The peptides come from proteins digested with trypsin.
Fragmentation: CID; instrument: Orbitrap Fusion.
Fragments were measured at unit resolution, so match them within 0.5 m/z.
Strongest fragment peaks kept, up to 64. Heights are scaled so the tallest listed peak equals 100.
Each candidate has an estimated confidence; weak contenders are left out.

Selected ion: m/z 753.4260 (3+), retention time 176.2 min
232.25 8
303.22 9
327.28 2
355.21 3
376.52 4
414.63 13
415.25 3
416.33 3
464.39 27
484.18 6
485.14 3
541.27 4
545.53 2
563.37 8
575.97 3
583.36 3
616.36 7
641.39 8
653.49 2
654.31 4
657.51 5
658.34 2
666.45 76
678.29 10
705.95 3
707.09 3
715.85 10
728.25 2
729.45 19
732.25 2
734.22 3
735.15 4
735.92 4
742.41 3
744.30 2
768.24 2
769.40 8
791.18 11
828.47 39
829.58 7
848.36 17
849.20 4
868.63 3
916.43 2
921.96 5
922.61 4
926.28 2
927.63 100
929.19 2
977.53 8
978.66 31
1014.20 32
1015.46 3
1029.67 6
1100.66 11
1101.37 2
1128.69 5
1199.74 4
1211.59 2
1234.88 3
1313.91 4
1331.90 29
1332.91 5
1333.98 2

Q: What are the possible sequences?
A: [TMT6plex]-DLSALVVPSGIEGLDFLAGR, 0.99

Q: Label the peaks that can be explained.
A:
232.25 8 y2
303.22 9 y3
327.28 2 unknown
355.21 3 unknown
376.52 4 unknown
414.63 13 unknown
415.25 3 unknown
416.33 3 unknown
464.39 27 b7++
484.18 6 unknown
485.14 3 unknown
541.27 4 unknown
545.53 2 unknown
563.37 8 y5
575.97 3 unknown
583.36 3 unknown
616.36 7 b4
641.39 8 b11++
653.49 2 unknown
654.31 4 unknown
657.51 5 unknown
658.34 2 unknown
666.45 76 y13++
678.29 10 y6
705.95 3 b12++
707.09 3 unknown
715.85 10 y14++
728.25 2 unknown
729.45 19 b5
732.25 2 unknown
734.22 3 unknown
735.15 4 unknown
735.92 4 unknown
742.41 3 unknown
744.30 2 unknown
768.24 2 unknown
769.40 8 unknown
791.18 11 b14++
828.47 39 b6
829.58 7 b6 isotope
848.36 17 y8 or b15++
849.20 4 unknown
868.63 3 unknown
916.43 2 unknown
921.96 5 unknown
922.61 4 unknown
926.28 2 unknown
927.63 100 b7
929.19 2 unknown
977.53 8 y9
978.66 31 b17++
1014.20 32 b18++
1015.46 3 unknown
1029.67 6 unknown
1100.66 11 unknown
1101.37 2 unknown
1128.69 5 unknown
1199.74 4 unknown
1211.59 2 unknown
1234.88 3 unknown
1313.91 4 unknown
1331.90 29 y13
1332.91 5 y13 isotope
1333.98 2 unknown

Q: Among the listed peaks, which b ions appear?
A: b4, b5, b6, b7, b11, b12, b14, b17 and b18.

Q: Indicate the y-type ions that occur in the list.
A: y2, y3, y5, y6, y9, y13 and y14.